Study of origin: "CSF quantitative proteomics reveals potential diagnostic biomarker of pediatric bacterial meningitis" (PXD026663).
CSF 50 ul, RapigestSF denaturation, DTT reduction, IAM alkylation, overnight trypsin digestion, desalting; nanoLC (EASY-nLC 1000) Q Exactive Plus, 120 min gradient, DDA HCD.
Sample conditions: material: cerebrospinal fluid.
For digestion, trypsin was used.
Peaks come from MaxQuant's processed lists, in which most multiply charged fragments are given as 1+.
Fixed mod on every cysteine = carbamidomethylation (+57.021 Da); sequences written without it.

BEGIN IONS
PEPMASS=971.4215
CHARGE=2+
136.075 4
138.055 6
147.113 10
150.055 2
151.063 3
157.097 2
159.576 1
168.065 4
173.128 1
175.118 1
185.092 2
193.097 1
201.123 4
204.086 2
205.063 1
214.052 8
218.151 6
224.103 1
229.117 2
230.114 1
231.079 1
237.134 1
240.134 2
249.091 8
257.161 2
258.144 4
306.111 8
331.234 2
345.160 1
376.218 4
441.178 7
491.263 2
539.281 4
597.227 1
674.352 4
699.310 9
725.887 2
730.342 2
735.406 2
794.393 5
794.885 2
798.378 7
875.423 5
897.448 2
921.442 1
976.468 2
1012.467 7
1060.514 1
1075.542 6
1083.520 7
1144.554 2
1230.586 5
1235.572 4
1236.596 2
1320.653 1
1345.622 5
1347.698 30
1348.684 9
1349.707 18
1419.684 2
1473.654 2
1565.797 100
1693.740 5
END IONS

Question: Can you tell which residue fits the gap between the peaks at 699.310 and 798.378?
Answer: The peaks are 99.068 apart, matching valine (V) with residue mass 99.068.

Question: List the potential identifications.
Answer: TM(+15.99)GYQDFADVVCYTQK (prob. 0.99)

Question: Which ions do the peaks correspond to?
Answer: immonium Y 136.075, y1 147.113, b2-CH4SO 185.092, b2-H2O 231.079, b2 249.091, y2-H2O 257.161, y2-NH3 258.144, b3 306.111, y3 376.218, y4 539.281, b5 597.227, y5 699.310, y6 798.378, y7 897.448, y8 1012.467, y9 1083.520, y10 1230.586, y11 1345.622, y12 1473.654, y14 1693.740

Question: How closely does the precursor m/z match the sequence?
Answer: Against the calculated m/z of 971.4215, the error is 0.0 ppm.

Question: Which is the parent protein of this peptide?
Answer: Complement factor I (CFI, P05156), residues 203 to 218.

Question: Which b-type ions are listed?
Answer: b2, b3 and b5.

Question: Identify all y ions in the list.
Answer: y1, y3, y4, y5, y6, y7, y8, y9, y10, y11, y12 and y14.